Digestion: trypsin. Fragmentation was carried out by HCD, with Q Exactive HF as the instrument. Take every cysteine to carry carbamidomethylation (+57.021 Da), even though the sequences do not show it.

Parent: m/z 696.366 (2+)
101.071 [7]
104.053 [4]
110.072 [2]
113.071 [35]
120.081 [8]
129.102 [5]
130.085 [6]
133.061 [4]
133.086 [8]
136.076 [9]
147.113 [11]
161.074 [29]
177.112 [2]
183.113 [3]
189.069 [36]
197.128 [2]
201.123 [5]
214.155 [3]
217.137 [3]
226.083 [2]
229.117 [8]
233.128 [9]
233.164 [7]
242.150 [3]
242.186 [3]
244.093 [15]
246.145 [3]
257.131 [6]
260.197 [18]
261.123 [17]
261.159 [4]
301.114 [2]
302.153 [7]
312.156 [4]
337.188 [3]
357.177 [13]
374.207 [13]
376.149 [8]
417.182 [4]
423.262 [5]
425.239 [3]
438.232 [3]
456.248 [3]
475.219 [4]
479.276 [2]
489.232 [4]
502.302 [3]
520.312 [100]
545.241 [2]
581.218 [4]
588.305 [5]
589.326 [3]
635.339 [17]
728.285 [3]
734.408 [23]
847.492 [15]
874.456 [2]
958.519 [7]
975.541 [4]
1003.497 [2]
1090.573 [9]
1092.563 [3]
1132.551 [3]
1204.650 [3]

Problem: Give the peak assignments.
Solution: y1 +K at 147.11, y2 +L at 260.20, y3 +Y at 423.26, y4 +P at 520.31, y5 +D at 635.34, y6 +V at 734.41, y7 +I at 847.49, y8 +Q at 975.54, y9 +D at 1090.57, b2 +GM at 189.07, b3 +L at 302.15, b4 +D at 417.18, b5 +Q at 545.24, y1-H2O at 129.10, y1-NH3 at 130.09, y2-H2O at 242.19, y4-H2O at 502.30, y8-NH3 at 958.52, y8-H2O(2+) at 479.28, a2 at 161.07, internal-LD-CO at 201.12, internal-QI-CO at 214.16, internal-LD at 229.12, internal-PY-CO at 233.13, internal-QI at 242.15, internal-DQ at 244.09, internal-PY at 261.12, internal-VDP at 312.16, internal-LDQ at 357.18, internal-PYL at 374.21, internal-DPY at 376.15, internal-IVDP at 425.24, internal-DQIV at 456.25, internal-VDPY at 475.22, internal-DPYL at 489.23, Imm-Q at 101.07, Imm-M at 104.05, Imm-Y at 136.08

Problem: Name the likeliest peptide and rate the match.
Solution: {"GMLDQIVDPYLK": 0.99}

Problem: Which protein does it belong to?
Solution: Receptor-like protein kinase FERONIA (FER, Q9SCZ4), residues 760 to 771 (not unique: other genes encoding it, 4).

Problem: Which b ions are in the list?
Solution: b2, b3, b4 and b5.

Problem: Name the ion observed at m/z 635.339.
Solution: Peak at m/z 635.339, assigned y5: the last 5 residues (DPYLK), charge 1+.

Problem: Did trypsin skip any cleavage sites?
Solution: Zero missed sites.